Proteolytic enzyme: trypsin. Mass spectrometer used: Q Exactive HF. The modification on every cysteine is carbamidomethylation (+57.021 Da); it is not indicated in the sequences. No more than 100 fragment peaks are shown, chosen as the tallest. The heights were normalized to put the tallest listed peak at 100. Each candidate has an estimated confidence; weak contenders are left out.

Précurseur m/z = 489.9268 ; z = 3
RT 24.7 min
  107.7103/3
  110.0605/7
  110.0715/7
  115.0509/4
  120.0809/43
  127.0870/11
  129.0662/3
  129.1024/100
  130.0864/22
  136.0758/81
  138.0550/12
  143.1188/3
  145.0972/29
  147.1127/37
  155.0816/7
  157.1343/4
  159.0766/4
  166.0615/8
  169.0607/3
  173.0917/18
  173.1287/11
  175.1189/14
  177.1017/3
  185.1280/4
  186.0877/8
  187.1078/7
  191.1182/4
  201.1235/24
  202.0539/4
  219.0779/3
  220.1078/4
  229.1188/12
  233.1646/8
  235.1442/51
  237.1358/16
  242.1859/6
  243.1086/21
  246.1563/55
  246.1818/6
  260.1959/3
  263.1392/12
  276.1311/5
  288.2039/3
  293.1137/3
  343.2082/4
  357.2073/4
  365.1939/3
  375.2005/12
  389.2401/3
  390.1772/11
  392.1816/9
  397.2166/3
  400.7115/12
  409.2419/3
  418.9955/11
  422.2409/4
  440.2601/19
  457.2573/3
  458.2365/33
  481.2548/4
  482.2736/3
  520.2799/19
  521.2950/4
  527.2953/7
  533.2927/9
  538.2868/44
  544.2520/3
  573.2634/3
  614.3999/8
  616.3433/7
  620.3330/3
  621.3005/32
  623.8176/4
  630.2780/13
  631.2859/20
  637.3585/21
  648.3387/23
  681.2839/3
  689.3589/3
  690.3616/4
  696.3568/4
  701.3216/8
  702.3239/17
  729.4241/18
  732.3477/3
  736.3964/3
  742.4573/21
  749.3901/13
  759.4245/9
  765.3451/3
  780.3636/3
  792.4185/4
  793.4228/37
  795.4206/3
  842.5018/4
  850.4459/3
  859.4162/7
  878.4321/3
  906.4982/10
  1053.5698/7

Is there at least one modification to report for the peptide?
Yes. Modification(s): oxidation on M12.

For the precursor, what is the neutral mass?
Mass (neutral) 1466.759 Da, computed as (m/z − 1.00728) × 3.

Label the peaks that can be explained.
147.1127: y1 +K, 422.2409: y3 +M(+15.99)K, 736.3964: y6 +SQV, 793.4228: y7 +G, 397.2166: y7²⁺, 906.4982: y8 +I, 1053.5698: y9 +F, 527.2953: y9²⁺, 648.3387: y12²⁺ +GGQ, 173.0917: b2 +AT, 129.1024: y1-H2O, 130.0864: y1-NH3, 729.4241: y7-CH4SO, 842.5018: y8-CH4SO, 616.3433: y12-CH4SO²⁺, 690.3616: y13-NH3²⁺, 155.0816: b2-H2O, 544.2520: b6-H2O, 145.0972: a2, 243.1086: internal GGQ, 390.1772: internal GGQF, 120.0809: imm. F

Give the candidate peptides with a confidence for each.
ATGGQFIGSQVM(+15.99)KK, probability 99%